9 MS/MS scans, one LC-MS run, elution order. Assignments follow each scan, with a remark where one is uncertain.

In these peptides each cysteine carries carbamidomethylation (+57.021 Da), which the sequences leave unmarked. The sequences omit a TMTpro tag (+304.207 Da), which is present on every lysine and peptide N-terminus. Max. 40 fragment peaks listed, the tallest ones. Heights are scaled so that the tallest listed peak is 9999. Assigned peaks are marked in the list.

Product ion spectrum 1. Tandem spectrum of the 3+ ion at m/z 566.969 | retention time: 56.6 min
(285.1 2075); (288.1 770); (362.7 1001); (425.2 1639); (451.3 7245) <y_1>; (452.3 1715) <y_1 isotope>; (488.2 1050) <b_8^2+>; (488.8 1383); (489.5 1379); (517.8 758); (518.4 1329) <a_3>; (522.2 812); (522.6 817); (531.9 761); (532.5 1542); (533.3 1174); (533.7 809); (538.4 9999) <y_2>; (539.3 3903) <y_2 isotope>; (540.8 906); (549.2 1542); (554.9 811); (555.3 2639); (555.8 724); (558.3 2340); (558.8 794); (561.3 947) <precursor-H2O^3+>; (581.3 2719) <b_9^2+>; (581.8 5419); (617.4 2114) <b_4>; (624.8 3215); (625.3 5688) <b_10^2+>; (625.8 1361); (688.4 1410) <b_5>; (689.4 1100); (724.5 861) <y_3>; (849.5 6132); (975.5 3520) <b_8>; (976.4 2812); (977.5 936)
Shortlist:
- PSGAAGDDWSK (prob. 99%)
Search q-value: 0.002
From protein: Aminopeptidase (KY5_1803c, A0A291Q4Z8)
Observed mass: 1697.885 Da

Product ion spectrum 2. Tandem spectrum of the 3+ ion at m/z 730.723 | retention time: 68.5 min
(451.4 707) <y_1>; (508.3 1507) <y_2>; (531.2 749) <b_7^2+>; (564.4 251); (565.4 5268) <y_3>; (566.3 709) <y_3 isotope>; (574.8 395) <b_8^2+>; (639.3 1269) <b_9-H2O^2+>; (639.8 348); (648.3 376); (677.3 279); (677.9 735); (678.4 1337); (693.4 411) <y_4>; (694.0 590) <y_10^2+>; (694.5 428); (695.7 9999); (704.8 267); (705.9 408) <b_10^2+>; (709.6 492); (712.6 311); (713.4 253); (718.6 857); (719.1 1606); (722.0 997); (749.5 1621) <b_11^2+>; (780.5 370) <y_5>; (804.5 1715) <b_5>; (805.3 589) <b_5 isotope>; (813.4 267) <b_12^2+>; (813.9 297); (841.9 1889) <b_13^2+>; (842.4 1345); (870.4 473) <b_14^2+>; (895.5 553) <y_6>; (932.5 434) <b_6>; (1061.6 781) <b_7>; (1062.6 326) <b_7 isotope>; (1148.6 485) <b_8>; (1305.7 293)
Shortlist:
- TLEGVQESFN[Deamidated]SQGGK (prob. 95%)
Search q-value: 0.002
From protein: Catalase-peroxidase (katG, A0A291Q0V3)
Observed mass: 2189.147 Da

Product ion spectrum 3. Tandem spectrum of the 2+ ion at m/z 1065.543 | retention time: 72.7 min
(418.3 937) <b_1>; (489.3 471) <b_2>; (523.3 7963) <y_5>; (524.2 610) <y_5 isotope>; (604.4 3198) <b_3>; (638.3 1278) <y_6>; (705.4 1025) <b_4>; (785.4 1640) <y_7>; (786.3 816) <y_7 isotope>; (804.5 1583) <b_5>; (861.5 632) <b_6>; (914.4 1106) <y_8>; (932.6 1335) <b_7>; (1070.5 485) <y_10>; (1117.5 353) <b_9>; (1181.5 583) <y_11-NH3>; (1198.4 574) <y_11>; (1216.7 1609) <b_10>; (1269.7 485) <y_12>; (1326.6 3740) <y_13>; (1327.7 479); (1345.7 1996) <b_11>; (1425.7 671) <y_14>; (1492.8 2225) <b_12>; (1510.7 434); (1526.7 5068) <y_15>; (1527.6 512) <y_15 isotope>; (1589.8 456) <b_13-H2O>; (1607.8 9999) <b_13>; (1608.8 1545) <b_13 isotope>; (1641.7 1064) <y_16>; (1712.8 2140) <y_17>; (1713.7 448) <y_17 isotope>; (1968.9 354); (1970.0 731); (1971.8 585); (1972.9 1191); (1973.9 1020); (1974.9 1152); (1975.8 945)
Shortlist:
- LADTVGAQGVEFN[Deamidated]GAYGR (prob. 98%)
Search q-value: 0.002
From protein: Peptidase (KY5_7578c, A0A291QM55)
Observed mass: 2129.071 Da

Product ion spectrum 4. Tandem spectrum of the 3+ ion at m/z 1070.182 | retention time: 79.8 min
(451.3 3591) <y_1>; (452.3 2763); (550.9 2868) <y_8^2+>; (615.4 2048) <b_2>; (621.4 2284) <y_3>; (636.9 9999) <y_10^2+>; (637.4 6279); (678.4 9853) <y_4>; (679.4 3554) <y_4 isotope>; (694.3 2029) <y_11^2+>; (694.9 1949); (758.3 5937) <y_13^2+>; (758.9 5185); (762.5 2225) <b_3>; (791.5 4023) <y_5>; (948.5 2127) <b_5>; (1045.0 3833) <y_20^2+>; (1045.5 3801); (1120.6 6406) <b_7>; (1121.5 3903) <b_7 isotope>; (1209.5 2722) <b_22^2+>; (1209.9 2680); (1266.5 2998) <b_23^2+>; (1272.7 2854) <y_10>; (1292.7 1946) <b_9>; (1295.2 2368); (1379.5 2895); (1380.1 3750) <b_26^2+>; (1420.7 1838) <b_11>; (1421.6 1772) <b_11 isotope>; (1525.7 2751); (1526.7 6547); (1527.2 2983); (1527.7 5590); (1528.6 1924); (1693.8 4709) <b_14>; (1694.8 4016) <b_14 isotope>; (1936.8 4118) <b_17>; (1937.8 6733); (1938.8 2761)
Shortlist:
- FYFGEGDATGAASDAGN[Deamidated]GDGDHLGGLK (prob. 98%)
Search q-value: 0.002
From protein: DNA topoisomerase 1 (topA, A0A291QD26)
Observed mass: 3207.524 Da

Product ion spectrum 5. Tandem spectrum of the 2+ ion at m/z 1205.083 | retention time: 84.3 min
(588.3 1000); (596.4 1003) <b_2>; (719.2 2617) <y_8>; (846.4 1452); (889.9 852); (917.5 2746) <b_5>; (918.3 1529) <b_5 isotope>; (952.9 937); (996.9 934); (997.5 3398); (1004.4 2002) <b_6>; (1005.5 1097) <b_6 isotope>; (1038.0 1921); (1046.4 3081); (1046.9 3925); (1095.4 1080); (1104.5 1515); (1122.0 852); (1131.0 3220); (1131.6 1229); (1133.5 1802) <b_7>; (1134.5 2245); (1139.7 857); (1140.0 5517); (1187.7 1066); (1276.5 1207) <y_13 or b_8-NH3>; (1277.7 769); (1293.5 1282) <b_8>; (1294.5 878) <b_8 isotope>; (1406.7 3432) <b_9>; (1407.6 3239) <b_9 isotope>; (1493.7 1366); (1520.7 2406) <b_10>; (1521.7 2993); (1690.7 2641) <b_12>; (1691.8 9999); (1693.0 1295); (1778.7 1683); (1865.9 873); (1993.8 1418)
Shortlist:
- QYGTYSECINGLSSGAVDAL (prob. 90%)
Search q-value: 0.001
From protein: Glutamate-binding protein of ABC transporter system (KY5_5909c, A0A291QHD0)
Observed mass: 2408.151 Da

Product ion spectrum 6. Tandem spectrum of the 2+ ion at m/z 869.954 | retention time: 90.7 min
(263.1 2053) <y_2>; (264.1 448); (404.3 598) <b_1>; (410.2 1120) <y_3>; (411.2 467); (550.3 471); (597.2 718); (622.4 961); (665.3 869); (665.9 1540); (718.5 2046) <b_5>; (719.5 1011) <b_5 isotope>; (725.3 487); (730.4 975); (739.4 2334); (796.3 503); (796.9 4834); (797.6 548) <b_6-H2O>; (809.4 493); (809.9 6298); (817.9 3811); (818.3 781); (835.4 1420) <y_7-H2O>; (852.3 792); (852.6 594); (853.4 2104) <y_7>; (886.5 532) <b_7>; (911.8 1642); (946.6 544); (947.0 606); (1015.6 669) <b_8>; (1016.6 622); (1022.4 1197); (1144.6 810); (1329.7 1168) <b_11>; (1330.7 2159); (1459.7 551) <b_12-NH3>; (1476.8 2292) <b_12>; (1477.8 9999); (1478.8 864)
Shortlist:
- VVGGTPAEQGEFPF (prob. 85%)
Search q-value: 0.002
From protein: Trypsin-like protease (KY5_1984c, A0A291Q5W9)
Observed mass: 1737.893 Da

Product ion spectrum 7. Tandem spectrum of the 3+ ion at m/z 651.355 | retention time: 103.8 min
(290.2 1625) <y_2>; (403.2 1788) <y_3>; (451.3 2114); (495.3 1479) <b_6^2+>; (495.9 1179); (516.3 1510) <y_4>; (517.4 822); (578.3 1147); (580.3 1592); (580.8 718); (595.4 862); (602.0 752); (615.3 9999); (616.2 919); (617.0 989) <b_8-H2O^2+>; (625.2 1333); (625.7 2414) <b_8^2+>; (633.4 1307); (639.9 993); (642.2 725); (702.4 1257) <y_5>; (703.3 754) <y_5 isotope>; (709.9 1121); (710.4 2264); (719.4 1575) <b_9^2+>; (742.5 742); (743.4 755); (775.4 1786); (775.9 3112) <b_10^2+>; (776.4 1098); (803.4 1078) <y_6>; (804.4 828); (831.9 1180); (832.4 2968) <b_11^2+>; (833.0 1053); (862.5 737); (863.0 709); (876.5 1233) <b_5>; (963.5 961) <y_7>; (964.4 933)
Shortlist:
- LVTEELCTWILDR (prob. 90%)
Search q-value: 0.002
From protein: DUF676 domain-containing protein (KY5_3666, A0A291QB45)
Observed mass: 1951.043 Da

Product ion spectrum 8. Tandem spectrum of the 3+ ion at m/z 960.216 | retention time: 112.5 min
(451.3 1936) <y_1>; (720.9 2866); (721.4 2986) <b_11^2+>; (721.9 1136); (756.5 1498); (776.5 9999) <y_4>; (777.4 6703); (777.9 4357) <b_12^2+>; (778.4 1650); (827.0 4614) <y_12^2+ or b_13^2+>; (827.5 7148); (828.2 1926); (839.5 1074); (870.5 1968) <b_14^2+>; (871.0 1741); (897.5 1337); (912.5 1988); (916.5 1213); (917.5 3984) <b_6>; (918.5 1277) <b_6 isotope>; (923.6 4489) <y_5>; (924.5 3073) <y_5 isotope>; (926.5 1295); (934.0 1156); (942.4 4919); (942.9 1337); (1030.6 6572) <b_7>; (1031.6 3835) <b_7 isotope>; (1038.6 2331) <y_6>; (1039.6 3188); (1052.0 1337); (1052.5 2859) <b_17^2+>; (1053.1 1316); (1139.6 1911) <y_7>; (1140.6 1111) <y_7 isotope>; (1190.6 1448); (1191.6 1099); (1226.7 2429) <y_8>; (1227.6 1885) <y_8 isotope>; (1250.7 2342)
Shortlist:
- N[Deamidated]GVELVLPVDVLVSTDFPDLK (prob. 80%)
Observed mass: 2877.626 Da

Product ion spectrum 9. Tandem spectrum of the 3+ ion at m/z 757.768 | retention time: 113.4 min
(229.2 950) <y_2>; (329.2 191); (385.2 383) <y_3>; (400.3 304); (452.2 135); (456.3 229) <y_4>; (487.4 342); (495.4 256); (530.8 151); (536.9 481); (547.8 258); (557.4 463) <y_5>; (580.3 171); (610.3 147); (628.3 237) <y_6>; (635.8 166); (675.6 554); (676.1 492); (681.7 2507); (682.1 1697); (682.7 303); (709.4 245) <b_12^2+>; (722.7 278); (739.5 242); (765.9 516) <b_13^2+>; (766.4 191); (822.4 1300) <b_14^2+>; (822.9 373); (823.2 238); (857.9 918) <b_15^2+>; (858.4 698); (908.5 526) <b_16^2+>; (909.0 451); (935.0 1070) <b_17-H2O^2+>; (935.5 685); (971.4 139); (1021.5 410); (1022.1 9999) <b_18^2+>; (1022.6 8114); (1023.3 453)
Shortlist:
- GIDAAVAAVSEELLATARPI (prob. 90%)
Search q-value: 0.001
From protein: Chaperonin GroEL (groEL, A0A291QDT9)
Observed mass: 2270.282 Da

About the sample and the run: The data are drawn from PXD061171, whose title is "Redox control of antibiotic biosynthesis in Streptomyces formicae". Sample from Streptomyces formicae. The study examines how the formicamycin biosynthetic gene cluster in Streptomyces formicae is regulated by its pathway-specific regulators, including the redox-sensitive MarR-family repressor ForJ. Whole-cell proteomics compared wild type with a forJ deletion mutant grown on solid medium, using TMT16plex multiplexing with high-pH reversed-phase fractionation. Recorded for this sample: material: whole-cell biomass; medium: SFM agar; time: 5 days growth. Protease used: trypsin. Fragment spectra were generated by CID and measured on Orbitrap Eclipse. The fragment scans are low resolution (about ±0.5 m/z).